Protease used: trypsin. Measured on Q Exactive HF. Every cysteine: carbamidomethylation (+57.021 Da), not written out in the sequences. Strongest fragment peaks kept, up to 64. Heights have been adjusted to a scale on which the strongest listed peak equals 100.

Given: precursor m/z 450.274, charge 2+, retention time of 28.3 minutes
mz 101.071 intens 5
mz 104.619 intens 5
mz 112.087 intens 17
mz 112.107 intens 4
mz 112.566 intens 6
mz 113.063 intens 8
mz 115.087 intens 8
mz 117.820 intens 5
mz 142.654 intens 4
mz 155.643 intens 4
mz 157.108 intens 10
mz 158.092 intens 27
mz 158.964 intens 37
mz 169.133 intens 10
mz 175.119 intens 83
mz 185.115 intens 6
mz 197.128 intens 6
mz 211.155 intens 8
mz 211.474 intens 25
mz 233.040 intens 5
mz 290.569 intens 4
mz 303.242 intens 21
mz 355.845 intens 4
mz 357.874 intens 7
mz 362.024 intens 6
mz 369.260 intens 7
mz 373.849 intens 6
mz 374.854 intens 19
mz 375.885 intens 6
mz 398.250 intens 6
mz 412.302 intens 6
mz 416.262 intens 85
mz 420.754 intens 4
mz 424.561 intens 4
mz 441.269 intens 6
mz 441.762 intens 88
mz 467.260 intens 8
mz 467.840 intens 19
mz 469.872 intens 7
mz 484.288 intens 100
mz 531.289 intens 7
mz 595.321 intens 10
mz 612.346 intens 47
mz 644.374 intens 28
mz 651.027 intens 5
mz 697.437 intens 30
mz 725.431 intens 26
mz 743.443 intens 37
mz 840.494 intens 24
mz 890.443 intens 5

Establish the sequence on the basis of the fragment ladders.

At charge 2+, a precursor m/z of 450.274 gives a neutral mass of 898.533 Da.

Start at 19.018 (water plus a proton) and follow the y series from the C-terminus:
y1 175.119: +156.101 = R
y3 416.262: +241.143 = a gap that may be L/I + Q (this step gives no order)
y4 531.289: +115.027 = D
y5 644.374: +113.085 = L/I
y6 743.443: +99.069 = V
Subtract the last y ion from the whole peptide (MH+): 156.10 = R

b series from the N-terminal end, starting value H+ (1.007):
b ion 369.260: +368.253 = unidentified residues
b ion 484.288: +115.028 = D
b ion 612.346: +128.058 = Q
b ion 725.431: +113.085 = L/I
MH+ less water exceeds the last b ion by 156.10, corresponding to R

It matches RVLDQIR, which is 898.535 Da by calculation. The masses do not tell L from I, so that choice is not read from the ladders.

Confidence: 0.99
Annotation:
175.119	y1
416.262	y3
531.289	y4
644.374	y5
743.443	y6
369.260	b3
484.288	b4
612.346	b5
725.431	b6
157.108	y1-H2O
158.092	y1-NH3
398.250	y3-H2O
467.260	b4-NH3
595.321	b5-NH3
697.437	a6
441.269	prec-H2O(2+)
441.762	prec-NH3(2+)
101.071	immonium Q
112.087	immonium R-NH3